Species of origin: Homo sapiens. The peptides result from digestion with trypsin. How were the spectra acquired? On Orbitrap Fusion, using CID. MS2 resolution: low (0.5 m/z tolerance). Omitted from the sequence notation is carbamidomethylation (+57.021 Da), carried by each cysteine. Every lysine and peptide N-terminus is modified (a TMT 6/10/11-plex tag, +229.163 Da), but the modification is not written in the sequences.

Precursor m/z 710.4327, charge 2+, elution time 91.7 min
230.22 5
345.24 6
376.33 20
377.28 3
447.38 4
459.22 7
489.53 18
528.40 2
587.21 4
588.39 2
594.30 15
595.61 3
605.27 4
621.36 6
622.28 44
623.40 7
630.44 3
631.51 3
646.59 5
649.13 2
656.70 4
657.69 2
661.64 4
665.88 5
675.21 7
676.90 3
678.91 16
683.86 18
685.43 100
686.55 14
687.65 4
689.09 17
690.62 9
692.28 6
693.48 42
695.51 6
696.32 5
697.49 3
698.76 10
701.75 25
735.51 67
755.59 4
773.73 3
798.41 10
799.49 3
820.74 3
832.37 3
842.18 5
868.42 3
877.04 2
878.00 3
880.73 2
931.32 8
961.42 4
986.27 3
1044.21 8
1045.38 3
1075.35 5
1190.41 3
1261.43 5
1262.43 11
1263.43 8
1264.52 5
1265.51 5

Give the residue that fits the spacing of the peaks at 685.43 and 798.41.
The gap comes to 112.98. The residue that fits is leucine or isoleucine (L/I), residue mass 113.08.

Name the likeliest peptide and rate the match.
DNYIPVIK [99%]

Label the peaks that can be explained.
685.43  y4
735.51  b4
622.28  b3
701.75  prec-H2O^2
376.33  y1
489.53  y2
594.30  a3
686.55  y4 M+1
798.41  y5
459.22  b2
623.40  b3 M+1
345.24  b1
605.27  b3-NH3
377.28  y1 M+1
832.37  b5
799.49  y5 M+1

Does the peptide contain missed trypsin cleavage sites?
Zero missed sites.